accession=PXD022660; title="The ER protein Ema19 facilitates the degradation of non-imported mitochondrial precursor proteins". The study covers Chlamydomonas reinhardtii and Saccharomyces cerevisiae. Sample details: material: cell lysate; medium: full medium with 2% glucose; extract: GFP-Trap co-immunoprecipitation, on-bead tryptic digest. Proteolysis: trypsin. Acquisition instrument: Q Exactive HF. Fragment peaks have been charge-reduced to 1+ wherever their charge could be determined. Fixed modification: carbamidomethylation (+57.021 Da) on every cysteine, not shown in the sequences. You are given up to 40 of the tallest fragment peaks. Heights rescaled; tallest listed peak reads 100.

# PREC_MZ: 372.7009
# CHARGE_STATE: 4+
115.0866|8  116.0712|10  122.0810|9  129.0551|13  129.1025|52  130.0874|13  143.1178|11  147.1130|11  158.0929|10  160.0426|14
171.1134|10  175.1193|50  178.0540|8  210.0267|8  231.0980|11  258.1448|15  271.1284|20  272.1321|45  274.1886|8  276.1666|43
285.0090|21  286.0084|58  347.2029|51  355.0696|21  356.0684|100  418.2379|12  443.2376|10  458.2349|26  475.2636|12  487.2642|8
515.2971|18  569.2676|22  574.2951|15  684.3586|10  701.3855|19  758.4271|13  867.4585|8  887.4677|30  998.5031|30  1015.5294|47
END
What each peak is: 175.12 y1; 276.17 y2; 347.20 y3; 475.26 y4; 701.39 b6; 443.24 b8++; 158.09 y1-NH3; 458.23 y4-NH3; 684.36 b6-NH3; 867.46 b8-H2O
Peptide call: KLTKDDPSQQATR (0.99)
Mods: none | Chemical formula: C61H106N20O23 | Calculated monoisotopic mass: 1486.7740 Da | Matched intensity: 27% | Bond coverage: 6 of 12 | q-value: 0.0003